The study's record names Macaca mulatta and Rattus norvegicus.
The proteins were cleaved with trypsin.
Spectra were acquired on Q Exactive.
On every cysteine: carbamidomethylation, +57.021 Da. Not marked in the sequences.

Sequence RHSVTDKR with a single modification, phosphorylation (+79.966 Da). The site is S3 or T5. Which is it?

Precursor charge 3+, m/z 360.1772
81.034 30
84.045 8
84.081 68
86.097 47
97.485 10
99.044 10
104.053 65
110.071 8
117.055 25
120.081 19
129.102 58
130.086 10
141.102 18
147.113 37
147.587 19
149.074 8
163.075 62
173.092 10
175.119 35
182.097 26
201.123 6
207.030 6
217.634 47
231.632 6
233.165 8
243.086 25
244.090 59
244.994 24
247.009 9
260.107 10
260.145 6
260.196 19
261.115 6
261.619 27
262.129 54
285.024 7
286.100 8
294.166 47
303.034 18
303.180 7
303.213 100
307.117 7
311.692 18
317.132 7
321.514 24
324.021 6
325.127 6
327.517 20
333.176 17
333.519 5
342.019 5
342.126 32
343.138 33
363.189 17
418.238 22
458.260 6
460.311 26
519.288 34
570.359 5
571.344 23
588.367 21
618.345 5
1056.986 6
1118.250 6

With the modification on S3 there is a fit to y4^2+ at 260.145 and y4 at 519.288; with it on T5 there is not. It is on S3, making the peptide RHS[+79.9663]VTDKR.

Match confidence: firm, 99%
Assignments:
Imm-K-17	84.081
Imm-H	110.071
b2^2+	147.587
y1	175.119
b3-98^2+	182.097
b4-98^2+	231.632
y4^2+	260.145
b2	294.166
y2	303.213
p-98^3+	327.517
b3-98	363.189
y3	418.238
y4	519.288